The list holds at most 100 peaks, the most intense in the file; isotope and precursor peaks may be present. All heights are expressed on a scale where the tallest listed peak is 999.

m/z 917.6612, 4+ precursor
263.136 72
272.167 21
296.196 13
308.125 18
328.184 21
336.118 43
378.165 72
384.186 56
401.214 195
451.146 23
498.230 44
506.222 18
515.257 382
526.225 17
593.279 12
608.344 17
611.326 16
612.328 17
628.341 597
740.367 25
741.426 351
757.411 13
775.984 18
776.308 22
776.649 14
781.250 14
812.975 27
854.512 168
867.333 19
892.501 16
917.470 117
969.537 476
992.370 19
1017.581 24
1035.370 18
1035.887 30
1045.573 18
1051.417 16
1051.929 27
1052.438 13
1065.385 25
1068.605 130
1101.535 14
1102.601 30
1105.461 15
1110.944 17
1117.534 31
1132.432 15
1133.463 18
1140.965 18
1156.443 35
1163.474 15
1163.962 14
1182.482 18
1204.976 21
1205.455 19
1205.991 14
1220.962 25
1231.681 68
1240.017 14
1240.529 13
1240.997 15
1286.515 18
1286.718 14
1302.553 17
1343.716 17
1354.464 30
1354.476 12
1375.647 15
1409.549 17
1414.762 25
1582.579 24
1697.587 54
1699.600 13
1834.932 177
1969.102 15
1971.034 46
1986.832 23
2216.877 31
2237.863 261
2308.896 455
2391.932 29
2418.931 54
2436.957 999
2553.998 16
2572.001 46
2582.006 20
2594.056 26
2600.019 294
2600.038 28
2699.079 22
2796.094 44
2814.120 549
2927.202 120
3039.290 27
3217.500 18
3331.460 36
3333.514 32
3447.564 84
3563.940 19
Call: (+57.02)-YDDSQDHFC(+57.02)ELDDERSPAAQYVDLLLNPER (prob. 90%)
Modified residues: carbamidomethylation on the N-terminus and carbamidomethylation on C9
Chemical formula: C156H231N43O58S
Precursor error: -0.3 ppm
Bond coverage: 18 of 29
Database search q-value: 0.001
Order not fixed by the main ion series: S4-H7, C9-E10, L11-D12, E14-A18, P28-R30
Marked peaks: 2436.957 b20, 628.341 y5, 2814.120 b23, 969.537 y8, 2308.896 b19, 515.257 y4, 741.426 y6, 2600.019 b21, 2237.863 b18, 401.214 y3, 854.512 y7, 1068.605 y9, 2927.202 b24, 3447.564 y29, 378.165 int. YVD, 263.136 int. YV, 1231.681 y10, 384.186 y3-NH3, 1697.587 b13, 2418.931 b20-H2O, 1971.034 y17, 498.230 y4-NH3, 2796.094 b23-H2O, 336.118 b2, 1354.464 b10, 1065.385 b8, 1582.579 b12, 451.146 b3, 2699.079 b22, 328.184 int. VDL, 2582.006 b21-H2O, 308.125 a2, 506.222 int. QYVD, 3217.500 y27, 1375.647 y23^2

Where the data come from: Sample from Mus musculus. The digest was prepared with trypsin. The measurements were made on timsTOF. Fragments with a clear isotope pattern were recalculated as singly charged ions.